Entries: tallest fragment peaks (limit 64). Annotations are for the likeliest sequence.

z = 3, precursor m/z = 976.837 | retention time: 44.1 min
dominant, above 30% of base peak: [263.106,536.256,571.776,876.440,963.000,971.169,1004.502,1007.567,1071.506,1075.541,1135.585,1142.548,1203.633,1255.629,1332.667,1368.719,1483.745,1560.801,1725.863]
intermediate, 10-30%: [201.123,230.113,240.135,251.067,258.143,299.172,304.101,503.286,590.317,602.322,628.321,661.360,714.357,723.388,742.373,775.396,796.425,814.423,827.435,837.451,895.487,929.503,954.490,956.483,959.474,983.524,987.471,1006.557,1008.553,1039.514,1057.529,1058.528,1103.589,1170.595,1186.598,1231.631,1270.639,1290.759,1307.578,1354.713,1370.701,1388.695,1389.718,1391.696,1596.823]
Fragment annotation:
y4 503.286
y5 +S 590.317
y6 +A 661.360
y7 +N 775.396
y8 +T 876.440
y9 +Q 1004.502
y10 +A 1075.541
y11 +K 1203.633
y11++ 602.322
y12 +E 1332.667
y13++ +L 723.388
y14 +D 1560.801
y15++ +I 837.451
y17++ +AL 929.503
b6 714.357
b7 +L 827.435
b8 +E 956.483
b9 +D 1071.506
b9++ 536.256
b10 +A 1142.548
b10++ 571.776
b11 +L 1255.629
b11++ 628.321
b12 +I 1368.719
b13 +D 1483.745
b13++ 742.373
b14 +L 1596.823
b15 +E 1725.863
b17++ +KA 963.000
b23++ 1270.639
b25++ +LE 1391.696
y2-H2O 258.143
y9-NH3 987.471
y10-H2O 1057.529
y10-NH3 1058.528
y11-NH3 1186.598
b17-NH3++ 954.490
prec-NH3+++ 971.169
internal-QT 230.113
Candidate sequences:
* NRLNSELEDALIDLEKAQTNASNLEK: firm
Mods: none; Elemental formula: C122H206N36O47; Calculated monoisotopic mass: 2927.4836 Da; Explained intensity: 70%; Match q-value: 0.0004; Source protein: Myosin motor domain-containing protein (pdam_00004233, A0A3M6UH47); Location: 1405-1430; Residues whose order the peaks leave open: N1-E6, L24-E25

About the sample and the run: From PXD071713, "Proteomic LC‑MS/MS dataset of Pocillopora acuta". In terms of species, the sample is from Pocillopora acuta. The protease here was trypsin. The instrument was Q Exactive HF, and the fragmentation method was HCD.